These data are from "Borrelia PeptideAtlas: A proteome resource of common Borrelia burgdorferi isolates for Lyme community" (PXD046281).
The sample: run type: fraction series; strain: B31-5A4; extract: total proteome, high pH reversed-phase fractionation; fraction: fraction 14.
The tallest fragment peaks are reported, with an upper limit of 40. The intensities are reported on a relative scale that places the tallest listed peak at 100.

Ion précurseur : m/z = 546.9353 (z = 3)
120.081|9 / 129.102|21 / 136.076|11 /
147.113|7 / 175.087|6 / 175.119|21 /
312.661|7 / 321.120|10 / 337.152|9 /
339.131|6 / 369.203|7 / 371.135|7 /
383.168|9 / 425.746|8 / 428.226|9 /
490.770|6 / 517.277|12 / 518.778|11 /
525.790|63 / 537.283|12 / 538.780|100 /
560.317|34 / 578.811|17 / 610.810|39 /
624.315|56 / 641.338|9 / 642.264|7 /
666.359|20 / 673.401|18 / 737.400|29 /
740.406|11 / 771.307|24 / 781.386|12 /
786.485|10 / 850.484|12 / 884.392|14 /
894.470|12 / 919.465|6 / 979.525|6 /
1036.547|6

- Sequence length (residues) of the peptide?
  The peptide has 14 residues.

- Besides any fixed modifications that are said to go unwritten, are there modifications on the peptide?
  Yes, the peptide carries oxidation on W5 and oxidation on M12.

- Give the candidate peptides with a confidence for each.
  QGTNW(+15.99)GELLSSM(+15.99)KR 0.99

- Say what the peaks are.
  y1 175.12
y5 2+ 312.66
y6 2+ 369.20
b4-H2O 383.17
y7 2+ 425.75
y9 2+ 518.78
y4 537.28
y5-CH4SO 560.32
y10-H2O 2+ 610.81
y5 624.32
b6-H2O 642.26
y6-CH4SO 673.40
y6 737.40
b7-H2O 771.31
y7-CH4SO 786.49
y7 850.48
b8-H2O 884.39
y8 979.53
y9 1036.55